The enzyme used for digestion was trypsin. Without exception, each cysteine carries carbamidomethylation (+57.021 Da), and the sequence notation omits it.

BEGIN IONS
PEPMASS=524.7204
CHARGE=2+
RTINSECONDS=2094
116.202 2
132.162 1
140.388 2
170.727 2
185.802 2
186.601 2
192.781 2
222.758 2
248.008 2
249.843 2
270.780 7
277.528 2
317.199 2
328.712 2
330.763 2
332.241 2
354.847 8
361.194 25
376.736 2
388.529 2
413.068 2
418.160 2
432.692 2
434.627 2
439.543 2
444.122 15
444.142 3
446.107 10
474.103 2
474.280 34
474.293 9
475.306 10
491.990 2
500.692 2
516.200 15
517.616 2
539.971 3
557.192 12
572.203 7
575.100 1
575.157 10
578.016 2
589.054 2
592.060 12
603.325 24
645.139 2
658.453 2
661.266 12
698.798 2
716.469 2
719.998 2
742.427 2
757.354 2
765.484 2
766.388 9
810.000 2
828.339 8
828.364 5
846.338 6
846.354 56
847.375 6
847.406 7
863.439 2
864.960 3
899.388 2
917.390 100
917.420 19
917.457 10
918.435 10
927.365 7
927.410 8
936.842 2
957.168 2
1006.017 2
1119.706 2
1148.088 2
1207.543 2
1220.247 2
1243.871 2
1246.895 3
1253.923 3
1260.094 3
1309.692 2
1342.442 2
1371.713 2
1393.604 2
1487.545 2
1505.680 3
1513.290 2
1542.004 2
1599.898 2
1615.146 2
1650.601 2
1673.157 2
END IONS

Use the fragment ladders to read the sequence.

Precursor neutral mass is 1047.426 Da (m/z 524.7204, charge state 2+).

Reading from the C-terminal end, the y series starts at water plus a proton (19.018):
y2 361.194: +342.176 = perhaps R + W (order unknown)
y3 474.280: +113.086 = L/I
y4 603.325: +129.045 = E
y5 846.354: +243.029 = Y(+79.97)
y6 917.390: +71.036 = A
What is left from the last y ion to MH+: 131.04 = M

Reading, N- to C-terminus: MAY(ph)EL<gap 342.176> (unresolved stretches are given as masses). L = Leu or Ile.

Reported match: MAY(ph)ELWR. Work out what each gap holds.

Gap 342.176 -> WR (342.180)
Total: 1047.425 Da calculated, 1047.426 Da from the precursor.

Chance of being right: 99%
Ion assignments: 361.194 = y2 | 474.280 = y3 | 575.157 = b4 | 603.325 = y4 | 828.339 = y5-H2O | 846.354 = y5 | 899.388 = y6-H2O | 917.390 = y6